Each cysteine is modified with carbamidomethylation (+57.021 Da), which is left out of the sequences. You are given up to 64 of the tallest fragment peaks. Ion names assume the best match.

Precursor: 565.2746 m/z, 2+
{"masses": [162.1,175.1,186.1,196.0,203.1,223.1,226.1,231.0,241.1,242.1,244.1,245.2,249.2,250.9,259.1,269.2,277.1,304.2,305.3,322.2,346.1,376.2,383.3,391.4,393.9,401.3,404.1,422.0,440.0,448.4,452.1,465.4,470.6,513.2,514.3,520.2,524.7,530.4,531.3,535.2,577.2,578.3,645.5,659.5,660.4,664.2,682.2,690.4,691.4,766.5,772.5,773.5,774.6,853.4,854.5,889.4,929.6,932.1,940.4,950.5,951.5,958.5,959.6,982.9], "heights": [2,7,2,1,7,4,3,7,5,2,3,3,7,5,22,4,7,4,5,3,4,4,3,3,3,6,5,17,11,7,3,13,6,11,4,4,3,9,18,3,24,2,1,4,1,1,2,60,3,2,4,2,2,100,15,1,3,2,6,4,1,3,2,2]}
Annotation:
- y5, 577.2
- y6 +I, 690.4
- y7 +Y, 853.4
- y8 +S, 940.4
- b2 +(+42.01)-FS, 277.1
- b2-H2O, 259.1
- b3-H2O, 422.0
- b4-H2O, 535.2
- a1, 162.1
- a2, 249.2
- y5 isotope, 578.3
- y6 isotope, 691.4
- y7 isotope, 854.5
ID: (+42.01)-FSYIEETAK [80%]

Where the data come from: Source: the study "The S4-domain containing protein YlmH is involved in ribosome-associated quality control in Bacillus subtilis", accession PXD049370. Biological source: Bacillus subtilis subsp. subtilis str. 168. Recorded for this sample: strain: 168; material: cells; medium: LB; extract: anti-FLAG affinity pull-down, in-gel tryptic digest. Protease used: trypsin. Instrument = Q Exactive Plus. Low-resolution MS/MS; allow 0.5 m/z on fragment masses.